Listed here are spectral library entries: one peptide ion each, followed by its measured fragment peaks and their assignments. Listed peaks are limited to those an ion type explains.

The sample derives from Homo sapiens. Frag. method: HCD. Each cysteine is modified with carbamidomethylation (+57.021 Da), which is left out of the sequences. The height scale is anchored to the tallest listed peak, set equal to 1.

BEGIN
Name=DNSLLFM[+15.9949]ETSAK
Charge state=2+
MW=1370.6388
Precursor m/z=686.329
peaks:
• 212.067: 0.065 [b2-H2O]
• 230.078: 0.434 [b2]
• 299.099: 0.750 [b3-H2O]
• 305.182: 0.152 [y3]
• 317.110: 0.383 [b3]
• 406.230: 0.070 [y4]
• 412.183: 0.364 [b4-H2O]
• 430.195: 0.170 [b4]
• 525.268: 0.050 [b5-H2O]
• 526.253: 0.120 [b5-NH3]
• 535.274: 0.071 [y5]
• 543.273: 0.051 [b5]
• 682.313: 0.239 [y6]
• 829.377: 1.000 [y7]
• 878.464: 0.151 [y8-CH4SO]
• 942.462: 0.666 [y8]
• 1055.536: 0.218 [y9]
• 1142.574: 0.131 [y10]
• 1143.573: 0.139 [y10 13C]
END
Posterior probability: 99%